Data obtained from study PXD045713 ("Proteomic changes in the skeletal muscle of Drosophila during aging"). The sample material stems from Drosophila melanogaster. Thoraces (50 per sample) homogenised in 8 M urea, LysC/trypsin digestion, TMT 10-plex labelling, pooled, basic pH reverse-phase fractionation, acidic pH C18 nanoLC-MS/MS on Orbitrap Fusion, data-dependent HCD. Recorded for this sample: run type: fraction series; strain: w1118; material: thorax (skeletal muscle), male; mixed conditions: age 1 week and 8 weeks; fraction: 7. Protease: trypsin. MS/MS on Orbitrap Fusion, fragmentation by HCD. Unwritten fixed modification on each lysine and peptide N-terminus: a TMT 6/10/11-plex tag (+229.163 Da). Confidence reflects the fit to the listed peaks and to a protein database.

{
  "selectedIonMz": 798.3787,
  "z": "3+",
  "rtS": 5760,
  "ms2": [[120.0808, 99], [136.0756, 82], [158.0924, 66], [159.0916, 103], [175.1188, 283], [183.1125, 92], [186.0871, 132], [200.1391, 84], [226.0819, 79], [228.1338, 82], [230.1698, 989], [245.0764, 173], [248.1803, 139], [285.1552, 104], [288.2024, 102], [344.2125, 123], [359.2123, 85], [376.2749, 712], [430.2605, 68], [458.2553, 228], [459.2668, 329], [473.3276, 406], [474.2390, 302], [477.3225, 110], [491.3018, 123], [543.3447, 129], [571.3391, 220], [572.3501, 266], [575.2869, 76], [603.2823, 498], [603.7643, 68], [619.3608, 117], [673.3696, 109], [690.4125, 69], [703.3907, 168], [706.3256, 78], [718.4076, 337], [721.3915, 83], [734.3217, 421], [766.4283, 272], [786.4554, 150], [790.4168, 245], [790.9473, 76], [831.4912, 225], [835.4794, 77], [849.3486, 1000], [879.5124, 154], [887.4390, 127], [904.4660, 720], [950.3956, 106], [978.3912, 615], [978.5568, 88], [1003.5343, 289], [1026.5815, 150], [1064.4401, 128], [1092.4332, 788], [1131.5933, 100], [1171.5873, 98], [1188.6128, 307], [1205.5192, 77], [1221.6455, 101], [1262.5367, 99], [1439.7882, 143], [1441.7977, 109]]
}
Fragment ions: 175.12 is y1 +R, 288.20 is y2 +L, 459.27 is y4 +GN, 572.35 is y5 +L, 703.39 is y6 +M, 790.42 is y7 +S, 904.47 is y8 +N, 1003.53 is y9 +V, 1131.59 is y10 +Q, 1188.61 is y11 +G, 359.21 is b1 +E, 474.24 is b2 +D, 603.28 is b3 +E, 734.32 is b4 +M, 849.35 is b5 +D, 978.39 is b6 +E, 1092.43 is b7 +N, 1205.52 is b8 +L, 1262.54 is b9 +G, 158.09 is y1-NH3, 887.44 is y8-NH3, 1171.59 is y11-NH3, 575.29 is a3, 706.33 is a4, 950.40 is a6, 1064.44 is a7, 186.09 is internal-GQ, 200.14 is internal-NL-CO, 228.13 is internal-NL, 245.08 is internal-DE, 285.16 is internal-NLG, 230.17 is whole tag
Likeliest peptide: EDEMDENLGQVNSMLGNLR
Match confidence: 0.99
PTMs: only the fixed ones
Formula: C94[13C]4H162N27[15N]O37S2
Mass error: -2.5 ppm
Intensity explained: 64%
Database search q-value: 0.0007
Measured neutral mass: 2392.114 Da
Order not fixed by the main ion series: G16-N17